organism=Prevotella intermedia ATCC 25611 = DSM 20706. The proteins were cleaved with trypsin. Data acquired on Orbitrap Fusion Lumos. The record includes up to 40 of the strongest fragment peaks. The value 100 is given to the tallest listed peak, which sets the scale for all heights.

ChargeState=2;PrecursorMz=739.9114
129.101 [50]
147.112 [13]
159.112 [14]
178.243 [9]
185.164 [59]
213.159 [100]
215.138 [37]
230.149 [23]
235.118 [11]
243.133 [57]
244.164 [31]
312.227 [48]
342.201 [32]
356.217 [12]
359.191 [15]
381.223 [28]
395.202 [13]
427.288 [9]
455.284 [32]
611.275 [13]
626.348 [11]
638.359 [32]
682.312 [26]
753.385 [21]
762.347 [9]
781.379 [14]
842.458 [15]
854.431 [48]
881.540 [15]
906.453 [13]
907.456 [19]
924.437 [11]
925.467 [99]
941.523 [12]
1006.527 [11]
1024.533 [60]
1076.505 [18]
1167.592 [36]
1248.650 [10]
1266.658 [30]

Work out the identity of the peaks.
147.112  y1 +K
244.164  y2 +P
381.223  y3 +H
638.359  y6 +GSI
753.385  y7 +D
854.431  y8 +T
925.467  y9 +A
1024.533  y10 +V
1266.658  y12 +IE
213.159  b2 +LV
455.284  b4 +IE
129.101  y1-H2O
907.456  y9-H2O
1006.527  y10-H2O
1248.650  y12-H2O
185.164  a2
427.288  a4
215.138  internal-IE-CO
235.118  internal-HP
243.133  internal-IE
342.201  internal-VIE
395.202  internal-GSIH

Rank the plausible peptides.
LVIEVATDGSIHPK
P(correct): 95%
Competing matches: LVEIVATDGSIHPK 5%

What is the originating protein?
DNA-directed RNA polymerase subunit alpha (rpoA, A0A2D3MBI0), residues 198 to 211.

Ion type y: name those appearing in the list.
y1, y2, y3, y6, y7, y8, y9, y10 and y12.

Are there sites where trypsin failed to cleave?
No site was missed.